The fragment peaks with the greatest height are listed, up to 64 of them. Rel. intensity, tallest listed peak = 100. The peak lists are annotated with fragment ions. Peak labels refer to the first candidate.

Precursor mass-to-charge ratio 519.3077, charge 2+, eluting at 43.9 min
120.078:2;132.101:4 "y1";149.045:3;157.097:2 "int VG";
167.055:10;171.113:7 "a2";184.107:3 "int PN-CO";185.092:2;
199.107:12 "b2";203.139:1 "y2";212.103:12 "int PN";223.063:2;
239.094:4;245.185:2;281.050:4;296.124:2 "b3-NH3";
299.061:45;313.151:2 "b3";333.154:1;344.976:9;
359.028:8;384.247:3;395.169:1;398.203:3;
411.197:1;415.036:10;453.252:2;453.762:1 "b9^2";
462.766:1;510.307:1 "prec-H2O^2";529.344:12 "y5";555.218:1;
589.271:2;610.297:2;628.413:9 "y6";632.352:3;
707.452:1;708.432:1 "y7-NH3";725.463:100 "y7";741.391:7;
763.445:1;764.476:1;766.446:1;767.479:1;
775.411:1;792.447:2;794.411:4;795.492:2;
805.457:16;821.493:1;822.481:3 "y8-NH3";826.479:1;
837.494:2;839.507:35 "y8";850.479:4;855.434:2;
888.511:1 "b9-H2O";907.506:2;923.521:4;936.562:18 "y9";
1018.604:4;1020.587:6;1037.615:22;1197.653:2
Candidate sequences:
1) TPNPVGRLAL, very strong
Modifications: none
Molecular formula: C46H80N14O13
Bonds covered: 7 of 9
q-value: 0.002
Source protein: Kinesin-like protein KIF14 (KIF14, Q15058)
Precursor neutral mass: 1036.601 Da
Order not fixed by the main ion series: G6-L8

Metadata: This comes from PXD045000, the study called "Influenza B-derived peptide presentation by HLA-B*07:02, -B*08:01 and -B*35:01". In terms of species, the sample is from Homo sapiens. Experimental condition: strain: C1R.B*07:02; material: B-lymphoblastoid cells; genotype: transfected with HLA-B*07:02; treatment: uninfected; extract: HLA class I peptides immunopurified with W6/32 antibody; fraction: pool 1. Protease treatment was omitted before the peptides were measured. The mass spectrometer used for acquisition was Q Exactive.